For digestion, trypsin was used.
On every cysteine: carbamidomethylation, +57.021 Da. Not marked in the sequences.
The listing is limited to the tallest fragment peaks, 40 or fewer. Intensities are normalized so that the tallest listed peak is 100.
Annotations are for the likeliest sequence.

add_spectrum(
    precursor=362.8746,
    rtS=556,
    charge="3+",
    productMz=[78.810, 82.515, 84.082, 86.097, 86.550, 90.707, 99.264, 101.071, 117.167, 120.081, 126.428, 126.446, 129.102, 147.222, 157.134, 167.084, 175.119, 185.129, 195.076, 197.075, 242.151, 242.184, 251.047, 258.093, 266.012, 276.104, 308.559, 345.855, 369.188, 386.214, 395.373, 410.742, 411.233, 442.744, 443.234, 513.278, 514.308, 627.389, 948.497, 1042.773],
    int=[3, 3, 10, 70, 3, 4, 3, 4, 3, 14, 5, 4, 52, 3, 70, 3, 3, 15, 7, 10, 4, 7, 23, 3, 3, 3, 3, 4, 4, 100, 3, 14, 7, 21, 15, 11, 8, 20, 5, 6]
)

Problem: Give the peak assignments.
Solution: {"84.082": "imm. K-NH3", "86.097": "imm. L/I", "101.071": "imm. Q", "157.134": "a2", "175.119": "y1", "185.129": "b2", "242.151": "internal LQ", "242.184": "internal LK", "369.188": "y4-NH3", "386.214": "y4", "443.234": "y8-NH3²⁺", "514.308": "y5", "627.389": "y6"}

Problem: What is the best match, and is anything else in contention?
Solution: ALQM(+15.99)LKPGGR (prob. 99%)

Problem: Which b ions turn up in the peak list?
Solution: b2.

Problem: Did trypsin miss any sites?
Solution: There are none.

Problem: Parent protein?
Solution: SAM-dependent MTase RsmB/NOP-type domain-containing protein (SMACR_01688, A0A8S9A375), residues 373 to 382.